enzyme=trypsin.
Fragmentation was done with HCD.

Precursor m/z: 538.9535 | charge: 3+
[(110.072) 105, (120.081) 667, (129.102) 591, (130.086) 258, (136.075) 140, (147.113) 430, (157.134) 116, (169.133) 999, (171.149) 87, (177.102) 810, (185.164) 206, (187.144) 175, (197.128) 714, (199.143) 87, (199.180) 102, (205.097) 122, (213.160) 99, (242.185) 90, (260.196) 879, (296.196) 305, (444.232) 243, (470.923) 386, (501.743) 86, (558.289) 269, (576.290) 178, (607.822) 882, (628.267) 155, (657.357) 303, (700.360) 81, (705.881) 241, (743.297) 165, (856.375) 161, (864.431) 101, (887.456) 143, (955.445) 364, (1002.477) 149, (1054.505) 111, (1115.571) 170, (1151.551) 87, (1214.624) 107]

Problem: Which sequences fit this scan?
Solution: GFPVVLDSPRDGN(+0.98)LK - 0.98

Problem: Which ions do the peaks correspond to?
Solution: 169.133 -> PV-CO internal, 607.822 -> y11++, 260.196 -> y2, 177.102 -> a2, 197.128 -> PV internal, 120.081 -> F immonium, 129.102 -> y1-H2O, 147.113 -> y1, 470.923 -> y13+++, 296.196 -> PVV internal, 657.357 -> y12++, 558.289 -> y10++, 130.086 -> y1-NH3, 444.232 -> y8++, 705.881 -> y13++, 185.164 -> VL-CO internal, 1115.571 -> y10, 1002.477 -> y9, 887.456 -> y8, 205.097 -> b2, 1214.624 -> y11, 213.160 -> VL internal, 242.185 -> y2-H2O, 199.143 -> VV internal, 171.149 -> VV-CO internal, 501.743 -> y9++